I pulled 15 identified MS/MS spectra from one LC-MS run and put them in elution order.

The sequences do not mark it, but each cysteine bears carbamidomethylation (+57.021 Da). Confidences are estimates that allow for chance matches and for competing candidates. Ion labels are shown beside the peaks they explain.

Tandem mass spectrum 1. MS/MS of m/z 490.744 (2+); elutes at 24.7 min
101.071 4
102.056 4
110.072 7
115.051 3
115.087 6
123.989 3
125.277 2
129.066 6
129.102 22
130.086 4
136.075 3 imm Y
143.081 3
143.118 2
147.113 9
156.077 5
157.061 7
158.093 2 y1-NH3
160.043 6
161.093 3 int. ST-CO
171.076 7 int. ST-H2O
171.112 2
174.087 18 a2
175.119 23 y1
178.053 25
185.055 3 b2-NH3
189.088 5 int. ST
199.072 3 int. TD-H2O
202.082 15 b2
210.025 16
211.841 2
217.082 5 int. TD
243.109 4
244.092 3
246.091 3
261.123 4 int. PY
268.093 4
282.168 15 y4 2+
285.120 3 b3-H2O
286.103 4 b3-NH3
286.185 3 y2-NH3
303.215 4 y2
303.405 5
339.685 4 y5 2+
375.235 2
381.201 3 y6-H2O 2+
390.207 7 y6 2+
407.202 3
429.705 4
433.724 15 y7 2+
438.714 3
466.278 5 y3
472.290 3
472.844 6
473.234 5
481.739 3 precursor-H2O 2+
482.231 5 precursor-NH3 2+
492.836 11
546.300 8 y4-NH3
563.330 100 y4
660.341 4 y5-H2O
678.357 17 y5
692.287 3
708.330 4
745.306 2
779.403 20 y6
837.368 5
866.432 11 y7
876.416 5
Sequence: NSTDPYKR, 99%
Elemental formula: C41H65N13O15
Bond coverage: 7 of 7
Order taken from the database: none

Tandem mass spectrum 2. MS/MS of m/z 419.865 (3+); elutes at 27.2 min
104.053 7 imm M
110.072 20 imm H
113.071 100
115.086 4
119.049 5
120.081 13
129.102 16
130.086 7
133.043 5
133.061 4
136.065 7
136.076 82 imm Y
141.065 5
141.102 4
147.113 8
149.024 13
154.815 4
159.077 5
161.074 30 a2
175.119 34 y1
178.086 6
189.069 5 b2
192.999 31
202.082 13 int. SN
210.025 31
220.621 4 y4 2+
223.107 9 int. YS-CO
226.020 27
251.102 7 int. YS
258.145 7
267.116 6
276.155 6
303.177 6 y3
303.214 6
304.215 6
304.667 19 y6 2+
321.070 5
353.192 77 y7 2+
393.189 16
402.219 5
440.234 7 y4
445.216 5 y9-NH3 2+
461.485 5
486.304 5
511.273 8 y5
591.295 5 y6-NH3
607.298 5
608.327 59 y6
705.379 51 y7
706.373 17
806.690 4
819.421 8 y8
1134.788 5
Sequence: GMYSNPPAHGAR, 99%
Elemental formula: C53H80N18O16S
Bond coverage: 8 of 11
Order taken from the database: G1-M2, Y3-S4, G10-A11

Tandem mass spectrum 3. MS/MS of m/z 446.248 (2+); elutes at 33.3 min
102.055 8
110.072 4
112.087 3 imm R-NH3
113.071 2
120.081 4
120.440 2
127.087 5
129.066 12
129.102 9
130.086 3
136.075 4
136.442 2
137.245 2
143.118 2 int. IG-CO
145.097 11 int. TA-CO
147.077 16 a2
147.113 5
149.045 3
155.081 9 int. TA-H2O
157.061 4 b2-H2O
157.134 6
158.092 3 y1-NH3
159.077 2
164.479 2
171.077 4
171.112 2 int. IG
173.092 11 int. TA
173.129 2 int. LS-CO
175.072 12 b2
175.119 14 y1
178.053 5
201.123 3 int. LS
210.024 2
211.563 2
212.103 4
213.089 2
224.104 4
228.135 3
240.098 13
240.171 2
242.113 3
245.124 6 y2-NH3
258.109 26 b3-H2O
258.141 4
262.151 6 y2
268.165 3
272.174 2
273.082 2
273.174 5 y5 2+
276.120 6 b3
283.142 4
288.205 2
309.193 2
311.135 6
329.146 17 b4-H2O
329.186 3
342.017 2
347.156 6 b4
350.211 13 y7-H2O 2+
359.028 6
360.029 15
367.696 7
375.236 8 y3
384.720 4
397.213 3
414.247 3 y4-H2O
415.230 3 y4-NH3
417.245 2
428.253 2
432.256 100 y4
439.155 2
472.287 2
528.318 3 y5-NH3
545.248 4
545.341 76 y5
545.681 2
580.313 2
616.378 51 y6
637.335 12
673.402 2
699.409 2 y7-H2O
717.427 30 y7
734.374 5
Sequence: SSTAIGLSR, 99%
Elemental formula: C36H66N12O14
Bond coverage: 7 of 8
Order taken from the database: none

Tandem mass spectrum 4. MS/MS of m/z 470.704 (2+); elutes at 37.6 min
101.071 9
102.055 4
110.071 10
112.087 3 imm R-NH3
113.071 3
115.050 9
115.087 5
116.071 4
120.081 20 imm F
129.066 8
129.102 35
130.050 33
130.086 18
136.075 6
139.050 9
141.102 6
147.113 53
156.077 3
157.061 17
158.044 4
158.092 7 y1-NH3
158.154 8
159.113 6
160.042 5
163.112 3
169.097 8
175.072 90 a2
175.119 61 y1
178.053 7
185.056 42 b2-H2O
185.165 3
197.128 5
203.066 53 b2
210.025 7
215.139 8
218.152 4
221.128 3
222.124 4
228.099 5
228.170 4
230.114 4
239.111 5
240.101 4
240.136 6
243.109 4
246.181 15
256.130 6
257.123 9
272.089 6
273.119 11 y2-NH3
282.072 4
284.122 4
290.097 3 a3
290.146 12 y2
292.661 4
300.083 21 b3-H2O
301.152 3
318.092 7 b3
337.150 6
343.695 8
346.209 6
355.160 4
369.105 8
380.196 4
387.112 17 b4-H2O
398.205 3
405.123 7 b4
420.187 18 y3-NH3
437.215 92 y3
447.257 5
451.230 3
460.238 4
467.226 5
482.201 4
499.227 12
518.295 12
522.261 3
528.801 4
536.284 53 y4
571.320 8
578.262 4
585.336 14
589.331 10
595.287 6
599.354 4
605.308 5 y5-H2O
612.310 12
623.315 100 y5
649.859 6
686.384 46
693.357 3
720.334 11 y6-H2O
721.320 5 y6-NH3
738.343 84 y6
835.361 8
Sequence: DSDSVFDR, 99%
Elemental formula: C38H57N11O17
Bond coverage: 6 of 7
Order taken from the database: D1-S2
Probable co-eluting peptide: GAQQNIIPAATGAAK (3+), giving b2 at 129.066, y1 at 147.113, y2 at 218.152, b3 at 257.123, y4 at 346.209, y5 at 447.257, b5 at 499.227, y6 at 518.295, y7 at 589.331, b6 at 612.310, y8 at 686.384

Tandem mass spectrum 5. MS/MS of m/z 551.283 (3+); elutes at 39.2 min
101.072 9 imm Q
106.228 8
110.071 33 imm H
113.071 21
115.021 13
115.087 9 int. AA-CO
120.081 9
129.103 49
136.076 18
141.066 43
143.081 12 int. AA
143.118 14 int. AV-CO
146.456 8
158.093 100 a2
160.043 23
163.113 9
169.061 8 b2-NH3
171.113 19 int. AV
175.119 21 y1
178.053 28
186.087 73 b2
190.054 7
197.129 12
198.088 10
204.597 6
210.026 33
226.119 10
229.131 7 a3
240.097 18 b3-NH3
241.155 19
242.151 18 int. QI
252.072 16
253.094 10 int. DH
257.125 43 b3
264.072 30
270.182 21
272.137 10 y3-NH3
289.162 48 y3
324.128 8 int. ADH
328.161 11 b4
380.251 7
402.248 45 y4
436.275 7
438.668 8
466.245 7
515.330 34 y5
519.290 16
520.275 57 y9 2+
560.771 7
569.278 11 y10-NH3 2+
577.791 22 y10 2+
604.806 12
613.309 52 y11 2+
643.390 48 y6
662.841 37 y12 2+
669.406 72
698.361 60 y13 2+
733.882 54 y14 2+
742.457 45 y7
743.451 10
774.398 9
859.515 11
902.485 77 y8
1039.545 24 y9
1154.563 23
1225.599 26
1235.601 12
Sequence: NAAAVADHCVQILGGR, 99%
Elemental formula: C68H114N24O22S
Bond coverage: 13 of 15
Order taken from the database: N1-A2

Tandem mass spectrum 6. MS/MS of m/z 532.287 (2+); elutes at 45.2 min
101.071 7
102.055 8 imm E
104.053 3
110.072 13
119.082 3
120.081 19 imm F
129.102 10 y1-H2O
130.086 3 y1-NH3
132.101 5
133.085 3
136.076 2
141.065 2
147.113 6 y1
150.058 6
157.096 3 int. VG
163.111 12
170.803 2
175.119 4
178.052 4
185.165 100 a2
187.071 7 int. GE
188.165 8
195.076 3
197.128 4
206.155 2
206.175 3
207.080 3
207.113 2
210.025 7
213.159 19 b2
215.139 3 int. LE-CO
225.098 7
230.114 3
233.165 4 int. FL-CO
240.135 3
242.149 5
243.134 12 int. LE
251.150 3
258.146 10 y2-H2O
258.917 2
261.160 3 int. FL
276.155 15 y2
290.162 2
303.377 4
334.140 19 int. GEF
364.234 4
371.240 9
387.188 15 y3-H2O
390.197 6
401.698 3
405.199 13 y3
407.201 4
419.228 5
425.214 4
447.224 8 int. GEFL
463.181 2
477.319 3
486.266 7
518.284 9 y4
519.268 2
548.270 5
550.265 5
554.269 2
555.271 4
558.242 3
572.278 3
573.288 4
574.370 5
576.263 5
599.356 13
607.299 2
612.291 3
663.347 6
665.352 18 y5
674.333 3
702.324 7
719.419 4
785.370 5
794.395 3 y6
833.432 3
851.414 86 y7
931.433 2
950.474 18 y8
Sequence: LVGEFLEEK, 99%
Elemental formula: C49H78N10O16
Bond coverage: 8 of 8
Order taken from the database: none
Probable co-eluting peptide: LIHLQNNVLDIM[Oxidation]R (3+), giving y1 at 175.119, b3 at 364.234, b4 at 477.319, y4 at 550.265, y5 at 663.347, b6 at 719.419

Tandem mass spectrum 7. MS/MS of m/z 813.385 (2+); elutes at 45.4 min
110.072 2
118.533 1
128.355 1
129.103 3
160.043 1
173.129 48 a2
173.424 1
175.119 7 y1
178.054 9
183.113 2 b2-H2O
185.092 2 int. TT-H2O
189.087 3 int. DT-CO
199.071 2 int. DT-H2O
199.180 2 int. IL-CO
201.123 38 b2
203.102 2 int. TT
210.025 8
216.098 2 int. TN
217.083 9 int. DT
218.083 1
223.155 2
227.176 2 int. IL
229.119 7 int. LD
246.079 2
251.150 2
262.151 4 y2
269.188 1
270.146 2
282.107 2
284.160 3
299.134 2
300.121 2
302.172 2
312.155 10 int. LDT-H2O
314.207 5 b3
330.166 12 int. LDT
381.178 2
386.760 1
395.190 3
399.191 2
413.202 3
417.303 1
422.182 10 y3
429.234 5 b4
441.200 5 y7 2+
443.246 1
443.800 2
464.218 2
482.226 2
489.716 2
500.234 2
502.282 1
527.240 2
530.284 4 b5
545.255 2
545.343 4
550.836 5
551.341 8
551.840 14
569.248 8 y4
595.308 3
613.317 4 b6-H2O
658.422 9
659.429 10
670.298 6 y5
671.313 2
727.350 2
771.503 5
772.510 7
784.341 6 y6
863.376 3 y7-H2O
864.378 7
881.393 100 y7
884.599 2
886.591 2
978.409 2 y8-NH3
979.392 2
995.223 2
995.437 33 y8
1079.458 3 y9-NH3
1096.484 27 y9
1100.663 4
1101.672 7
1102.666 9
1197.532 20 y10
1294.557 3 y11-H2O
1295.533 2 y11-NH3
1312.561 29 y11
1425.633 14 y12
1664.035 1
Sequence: SILDTTNPNTFCSR, 99%
Elemental formula: C67H108N20O25S
Bond coverage: 12 of 13
Order taken from the database: S1-I2

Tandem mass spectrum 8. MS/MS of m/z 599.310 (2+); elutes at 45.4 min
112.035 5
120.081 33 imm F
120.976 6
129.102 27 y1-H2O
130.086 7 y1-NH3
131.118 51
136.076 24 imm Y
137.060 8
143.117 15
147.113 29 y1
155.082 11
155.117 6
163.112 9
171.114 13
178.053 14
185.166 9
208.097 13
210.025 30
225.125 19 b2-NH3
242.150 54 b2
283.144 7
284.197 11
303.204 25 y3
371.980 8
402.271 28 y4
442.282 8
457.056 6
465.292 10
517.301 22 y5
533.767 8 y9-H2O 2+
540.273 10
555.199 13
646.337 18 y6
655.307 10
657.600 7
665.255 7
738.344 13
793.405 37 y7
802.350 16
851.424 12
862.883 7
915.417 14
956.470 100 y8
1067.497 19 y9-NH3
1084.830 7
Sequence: IQYFEDVGVK, 99%
Elemental formula: C56H84N12O17
Bond coverage: 7 of 9
Order taken from the database: I1-Q2, G8-V9

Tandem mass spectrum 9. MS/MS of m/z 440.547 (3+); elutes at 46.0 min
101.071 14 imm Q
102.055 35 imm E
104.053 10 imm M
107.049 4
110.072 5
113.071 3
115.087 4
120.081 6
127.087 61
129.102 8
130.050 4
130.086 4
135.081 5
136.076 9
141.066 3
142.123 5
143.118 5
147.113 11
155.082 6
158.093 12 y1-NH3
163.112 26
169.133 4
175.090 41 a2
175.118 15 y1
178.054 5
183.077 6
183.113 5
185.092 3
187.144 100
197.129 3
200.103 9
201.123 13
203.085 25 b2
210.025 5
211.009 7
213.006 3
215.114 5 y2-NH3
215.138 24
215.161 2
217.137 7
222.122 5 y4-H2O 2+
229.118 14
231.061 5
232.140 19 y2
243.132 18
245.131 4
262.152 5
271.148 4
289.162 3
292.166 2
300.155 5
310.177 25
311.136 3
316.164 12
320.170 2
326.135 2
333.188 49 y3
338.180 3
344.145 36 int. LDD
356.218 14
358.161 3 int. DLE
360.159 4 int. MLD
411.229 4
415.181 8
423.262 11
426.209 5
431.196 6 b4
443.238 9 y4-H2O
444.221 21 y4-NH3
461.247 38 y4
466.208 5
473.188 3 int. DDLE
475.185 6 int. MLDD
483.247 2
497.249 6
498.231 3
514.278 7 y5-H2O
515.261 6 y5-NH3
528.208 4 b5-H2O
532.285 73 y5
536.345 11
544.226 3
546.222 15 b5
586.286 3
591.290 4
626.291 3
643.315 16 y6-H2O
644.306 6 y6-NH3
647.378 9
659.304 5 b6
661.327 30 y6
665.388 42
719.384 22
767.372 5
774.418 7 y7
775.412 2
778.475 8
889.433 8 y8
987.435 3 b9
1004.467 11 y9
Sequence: AMLDDLEAQTGR, 99%
Elemental formula: C53H90N16O21S
Bond coverage: 10 of 11
Order taken from the database: A1-M2
Probable co-eluting peptide: TLELLYK (2+), giving y1 at 147.113, b2 at 215.138, y2 at 310.177, y3 at 423.262, y4 at 536.345, y5 at 665.388, y6 at 778.475

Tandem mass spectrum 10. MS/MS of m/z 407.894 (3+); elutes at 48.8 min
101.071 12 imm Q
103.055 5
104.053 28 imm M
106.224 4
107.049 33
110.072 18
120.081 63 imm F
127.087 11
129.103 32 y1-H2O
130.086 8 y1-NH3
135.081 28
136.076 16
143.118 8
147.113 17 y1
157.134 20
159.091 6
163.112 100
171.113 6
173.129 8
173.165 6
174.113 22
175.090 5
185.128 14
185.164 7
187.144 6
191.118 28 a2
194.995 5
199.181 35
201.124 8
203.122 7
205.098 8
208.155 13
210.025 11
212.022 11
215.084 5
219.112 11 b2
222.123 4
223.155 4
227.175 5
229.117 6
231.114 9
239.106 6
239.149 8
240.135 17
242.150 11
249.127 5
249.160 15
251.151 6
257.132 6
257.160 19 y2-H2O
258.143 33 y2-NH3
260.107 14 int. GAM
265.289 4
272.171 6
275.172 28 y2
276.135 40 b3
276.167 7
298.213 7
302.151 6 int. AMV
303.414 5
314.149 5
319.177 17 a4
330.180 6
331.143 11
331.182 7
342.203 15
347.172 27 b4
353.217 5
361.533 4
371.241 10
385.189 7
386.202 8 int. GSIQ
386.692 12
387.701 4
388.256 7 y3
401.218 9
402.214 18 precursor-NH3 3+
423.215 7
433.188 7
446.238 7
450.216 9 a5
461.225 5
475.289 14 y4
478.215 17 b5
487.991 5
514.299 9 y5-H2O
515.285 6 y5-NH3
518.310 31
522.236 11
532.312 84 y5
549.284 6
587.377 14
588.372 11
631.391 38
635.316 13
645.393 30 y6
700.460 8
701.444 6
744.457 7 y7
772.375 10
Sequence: AFGAMVIGSIQK, 99%
Elemental formula: C55H92N14O15S
Bond coverage: 10 of 11
Order taken from the database: A1-F2
Probable co-eluting peptide: ALLFVPR (2+), giving b2 at 185.128, y2 at 272.171, b3 at 298.213, y3 at 371.241, y4 at 518.310, y5 at 631.391

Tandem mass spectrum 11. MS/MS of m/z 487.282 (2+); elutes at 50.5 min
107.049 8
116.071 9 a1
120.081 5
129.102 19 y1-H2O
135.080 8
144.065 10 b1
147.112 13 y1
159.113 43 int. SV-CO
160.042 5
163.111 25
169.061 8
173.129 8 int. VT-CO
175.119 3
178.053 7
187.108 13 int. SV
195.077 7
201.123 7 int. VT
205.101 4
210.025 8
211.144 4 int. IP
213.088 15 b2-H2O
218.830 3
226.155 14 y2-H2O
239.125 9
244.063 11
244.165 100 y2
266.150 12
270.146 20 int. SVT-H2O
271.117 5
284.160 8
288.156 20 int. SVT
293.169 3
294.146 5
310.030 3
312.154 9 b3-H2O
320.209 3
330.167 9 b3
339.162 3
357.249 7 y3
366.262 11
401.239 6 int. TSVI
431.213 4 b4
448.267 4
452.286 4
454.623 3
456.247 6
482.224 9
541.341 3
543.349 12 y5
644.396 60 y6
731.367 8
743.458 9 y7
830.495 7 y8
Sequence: [Acetyl]-TSVTSVIPK, 99%
Elemental formula: C43H76N10O15
Bond coverage: 7 of 8
Order taken from the database: S5-V6

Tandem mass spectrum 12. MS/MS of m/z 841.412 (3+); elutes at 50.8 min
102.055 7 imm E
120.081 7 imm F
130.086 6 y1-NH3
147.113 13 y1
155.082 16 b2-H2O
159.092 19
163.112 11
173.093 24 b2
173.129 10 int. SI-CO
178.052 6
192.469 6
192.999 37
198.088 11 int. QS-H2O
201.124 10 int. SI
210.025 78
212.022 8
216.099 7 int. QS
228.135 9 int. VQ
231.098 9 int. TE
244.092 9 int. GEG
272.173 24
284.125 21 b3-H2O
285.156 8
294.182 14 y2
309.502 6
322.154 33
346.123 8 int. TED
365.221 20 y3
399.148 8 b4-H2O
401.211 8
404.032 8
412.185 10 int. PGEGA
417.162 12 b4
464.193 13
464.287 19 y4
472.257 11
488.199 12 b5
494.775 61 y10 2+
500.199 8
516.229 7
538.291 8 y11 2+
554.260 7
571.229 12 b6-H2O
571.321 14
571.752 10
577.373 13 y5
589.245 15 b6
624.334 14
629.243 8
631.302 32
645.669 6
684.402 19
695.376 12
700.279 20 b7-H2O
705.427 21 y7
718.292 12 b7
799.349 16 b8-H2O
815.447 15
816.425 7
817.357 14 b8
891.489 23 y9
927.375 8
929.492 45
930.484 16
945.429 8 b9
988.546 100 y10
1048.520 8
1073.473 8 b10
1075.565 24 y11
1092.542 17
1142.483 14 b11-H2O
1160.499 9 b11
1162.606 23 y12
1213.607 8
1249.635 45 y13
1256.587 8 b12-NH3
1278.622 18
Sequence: ATEDATEVQQSISSSPGEGAIVAFK, 99%
Elemental formula: C107H172N28O42
Bond coverage: 20 of 24
Order taken from the database: A1-T2, E3-D4, G17-E18, G19-A20

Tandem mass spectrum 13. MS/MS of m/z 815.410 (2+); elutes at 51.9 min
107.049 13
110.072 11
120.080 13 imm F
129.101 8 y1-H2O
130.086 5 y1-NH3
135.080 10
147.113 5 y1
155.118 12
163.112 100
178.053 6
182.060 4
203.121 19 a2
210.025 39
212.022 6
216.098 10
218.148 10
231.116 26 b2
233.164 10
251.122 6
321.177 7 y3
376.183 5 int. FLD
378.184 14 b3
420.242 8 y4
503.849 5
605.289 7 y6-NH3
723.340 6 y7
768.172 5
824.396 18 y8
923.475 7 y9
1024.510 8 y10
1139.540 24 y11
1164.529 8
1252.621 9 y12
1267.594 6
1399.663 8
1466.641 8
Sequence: VMFLDTVTTSDVSSK, 90%
Elemental formula: C70H116N16O26S
Bond coverage: 10 of 14
Order taken from the database: V1-M2, T9-D11

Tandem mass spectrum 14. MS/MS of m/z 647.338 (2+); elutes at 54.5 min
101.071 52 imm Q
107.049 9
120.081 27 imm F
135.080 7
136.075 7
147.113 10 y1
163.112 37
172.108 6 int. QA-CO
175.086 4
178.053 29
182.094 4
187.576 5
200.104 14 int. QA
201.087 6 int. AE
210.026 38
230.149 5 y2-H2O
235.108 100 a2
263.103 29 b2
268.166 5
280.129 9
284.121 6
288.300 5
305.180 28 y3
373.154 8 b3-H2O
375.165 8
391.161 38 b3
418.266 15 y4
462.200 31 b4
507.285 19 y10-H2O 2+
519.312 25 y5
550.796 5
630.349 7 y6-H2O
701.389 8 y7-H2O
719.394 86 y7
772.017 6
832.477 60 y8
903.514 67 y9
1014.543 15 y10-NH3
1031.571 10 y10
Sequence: DFQAIAETLGTK, 99%
Elemental formula: C57H92N14O20
Bond coverage: 8 of 11
Order taken from the database: D1-F2, A6-E7, G10-T11

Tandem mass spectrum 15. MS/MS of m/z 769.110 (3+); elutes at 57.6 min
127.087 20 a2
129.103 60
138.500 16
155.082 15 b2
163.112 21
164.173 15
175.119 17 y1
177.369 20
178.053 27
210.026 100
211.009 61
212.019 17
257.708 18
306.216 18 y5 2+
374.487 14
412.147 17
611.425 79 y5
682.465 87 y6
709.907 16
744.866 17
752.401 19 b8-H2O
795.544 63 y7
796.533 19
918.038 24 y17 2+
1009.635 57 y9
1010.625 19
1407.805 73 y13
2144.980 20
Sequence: GPNTTISVKPDSVDVLAPILLR, 90%
Elemental formula: C103H177N27O32
Bond coverage: 8 of 21
Order taken from the database: G1-P2, N3-T5, I6-K9, P10-V13, D14-V15, P18-L21

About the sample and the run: Enzyme used for proteolysis: trypsin. For these measurements the instrument was Q Exactive and fragmentation was done by HCD.